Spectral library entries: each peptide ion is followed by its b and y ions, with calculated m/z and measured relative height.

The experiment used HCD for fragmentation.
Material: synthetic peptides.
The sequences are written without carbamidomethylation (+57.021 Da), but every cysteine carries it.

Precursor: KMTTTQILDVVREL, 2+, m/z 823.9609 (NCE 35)
615.3824: 100 [y5+]
843.4935: 96 [y7+]
956.5775: 65 [y8+]
730.4094: 60 [y6+]
1185.6837: 56 [y10+]
1387.7792: 50 [y12+]
1084.6361: 47 [y9+]
1286.7314: 43 [y11+]
260.1427: 42 [b2+]
516.3140: 29 [y4+]
361.1904: 26 [b3+]
417.2456: 24 [y3+]
462.2381: 12 [b4+]
1032.5394: 12 [b9+]
691.3444: 12 [b6+]
804.4284: 10 [b7+]
563.2858: 10 [b5+]
758.4136: 8 [b13++]
1518.8196: 7 [y13+]
917.5125: 5 [b8+]
693.8923: 5 [b12++]
694.3932: 4 [y12++]
132.1019: 4 [y1+]
1131.6078: 4 [b10+]
261.1445: 3 [y2+]
1230.6763: 2 [b11+]
516.7733: 1 [b9++]

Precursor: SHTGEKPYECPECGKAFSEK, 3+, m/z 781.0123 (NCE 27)
225.0982: 100 [b2+]
1058.9694: 74 [y18++]
1152.5354: 50 [y10+]
851.3660: 36 [y14++]
1008.4455: 35 [y17++]
576.7713: 25 [y10++]
595.2507: 22 [b10++]
656.7867: 21 [y11++]
326.1459: 20 [b3+]
1701.7247: 17 [y14+]
147.1128: 13 [y1+]
363.1874: 13 [y3+]
1189.4943: 12 [b10+]
916.3906: 11 [b16++]
463.7237: 11 [y8++]
915.4135: 10 [y15++]
788.3138: 9 [b13++]

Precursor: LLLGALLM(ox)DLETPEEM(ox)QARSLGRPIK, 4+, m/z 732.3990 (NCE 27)
814.4329: 100 [y14++]
864.9567: 42 [y15++]
543.2910: 41 [y14+++]
929.4780: 40 [y16++]
227.1754: 35 [b2+]
900.8068: 25 [y24+++]
956.5485: 18 [b9+]
576.9736: 16 [y15+++]
468.3181: 14 [b5+]
1043.5334: 11 [y18++]
581.4021: 11 [b6+]
863.1121: 10 [y23+++]
857.4487: 8 [b23+++]
1117.0511: 8 [y19++]
986.0200: 8 [y17++]
694.4861: 7 [b7+]
938.5015: 7 [y25+++]
1198.6752: 6 [b11+]
340.2595: 5 [b3+]
782.7313: 5 [y20+++]
765.9065: 5 [y13++]
701.3852: 5 [y12++]
1069.6326: 4 [b10+]
820.4260: 4 [y21+++]
841.5215: 3 [b8+]
1173.5933: 3 [y20++]
745.0366: 3 [y19+++]
636.8639: 3 [y11++]
844.1050: 2 [y22+++]
397.2809: 2 [b4+]
1265.6538: 1 [y22++]
147.1128: 1 [y1+]
1299.7229: 1 [b12+]
619.9877: 1 [y16+++]
657.6824: 1 [y17+++]

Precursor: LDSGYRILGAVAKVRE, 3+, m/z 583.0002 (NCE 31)
759.9412: 100 [y14++]
817.4547: 94 [y15++]
602.3621: 44 [y5+]
229.1183: 29 [b2+]
531.3250: 20 [y4+]
1046.5629: 19 [b10+]
716.4252: 19 [y13++]
829.4890: 18 [y8+]
403.2299: 12 [y3+]
301.6847: 12 [y5++]
701.4304: 12 [y6+]
148.0604: 11 [y1+]
351.2189: 10 [y6++]
805.4203: 7 [b7+]
415.2481: 7 [y8++]
772.4676: 5 [y7+]
975.5258: 5 [b9+]
523.7851: 5 [b10++]
687.9144: 5 [y12++]
918.5043: 4 [b8+]
386.7374: 4 [y7++]
692.3362: 4 [b6+]
1145.6313: 4 [b11+]
266.1661: 3 [y4++]
316.1503: 3 [b3+]
573.3193: 3 [b11++]
304.1616: 3 [y2+]
606.3828: 2 [y11++]
459.7558: 2 [b8++]
488.2665: 2 [b9++]
471.7902: 2 [y9++]
346.6718: 2 [b6++]
1216.6685: 1 [b12+]

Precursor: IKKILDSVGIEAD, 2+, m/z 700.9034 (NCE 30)
598.8661: 100 [b11++]
134.0448: 75 [y1+]
205.0819: 74 [y2+]
1067.6823: 68 [b10+]
634.3846: 60 [b12++]
954.5983: 57 [b9+]
897.5768: 48 [b8+]
334.1245: 39 [y3+]
1196.7249: 38 [b11+]
534.3448: 34 [b10++]
596.4494: 32 [b5+]
711.4763: 28 [b6+]
242.1863: 27 [b2+]
483.3653: 25 [b4+]
477.8028: 23 [b9++]
370.2813: 20 [b3+]
1159.6205: 19 [y11+]
504.2300: 16 [y5+]
644.3614: 16 [y12++]
798.5084: 13 [b7+]
603.2985: 8 [y6+]
690.3304: 7 [y7+]
447.2086: 6 [y4+]
918.4415: 5 [y9+]
805.3574: 4 [y8+]

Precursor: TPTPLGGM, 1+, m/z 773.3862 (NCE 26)
474.2381: 100 [y5+]
575.2858: 23 [y6+]
510.2922: 17 [b5+]
567.3137: 9 [b6+]
672.3385: 6 [y7+]
624.3351: 6 [b7+]
199.1077: 6 [b2+]
300.1554: 4 [b3+]
377.1853: 2 [y4+]
264.1013: 2 [y3+]
397.2082: 2 [b4+]
207.0798: 1 [y2+]
150.0583: 1 [y1+]